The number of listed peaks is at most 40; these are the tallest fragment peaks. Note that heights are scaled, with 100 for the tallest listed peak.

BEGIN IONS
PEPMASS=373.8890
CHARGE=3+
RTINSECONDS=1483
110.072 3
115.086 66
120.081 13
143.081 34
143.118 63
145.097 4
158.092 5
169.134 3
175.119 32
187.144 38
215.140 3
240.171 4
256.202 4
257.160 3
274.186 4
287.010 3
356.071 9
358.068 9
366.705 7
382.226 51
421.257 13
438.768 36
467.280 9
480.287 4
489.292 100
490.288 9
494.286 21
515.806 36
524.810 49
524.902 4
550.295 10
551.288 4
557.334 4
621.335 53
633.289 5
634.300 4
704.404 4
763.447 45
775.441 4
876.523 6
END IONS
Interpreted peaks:
a2+: 115.086
imm F: 120.081
b2+: 143.081
y1-NH3+: 158.092
y1+: 175.119
internal-TI-CO: 187.144
internal-TI: 215.140
internal-IK(+14.02): 256.202
y2-NH3+: 257.160
y2+: 274.186
y6++: 382.226
y3+: 421.257
y7++: 438.768
y8-H2O++: 480.287
y8++: 489.292
y9-H2O++: 515.806
y9++: 524.810
y4+: 550.295
y5+: 621.335
y6+: 763.447
y7+: 876.523
Proposed peptide: AATIK(+14.02)AEFVR (prob. 0.90)
Mods: methylation on K5
Elemental formula: C51H86N14O14
Monoisotopic mass: 1118.6448 Da
Error: +0.3 ppm
Intensity explained: 78%
Bond coverage: 9 of 9
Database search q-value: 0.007
Protein: Cartilage intermediate layer protein 1 (CILP, O75339)
Residues: 296-305
Taxon: Homo sapiens
Residues whose order the peaks leave open: none

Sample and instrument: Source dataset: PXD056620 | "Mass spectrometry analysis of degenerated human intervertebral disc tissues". The analysed material came from Homo sapiens. Conditions of this sample: material: intervertebral disc; clinical group: degenerative disc disease. Digest: trypsin. Mass spectrometer Q Exactive HF, fragmentation HCD.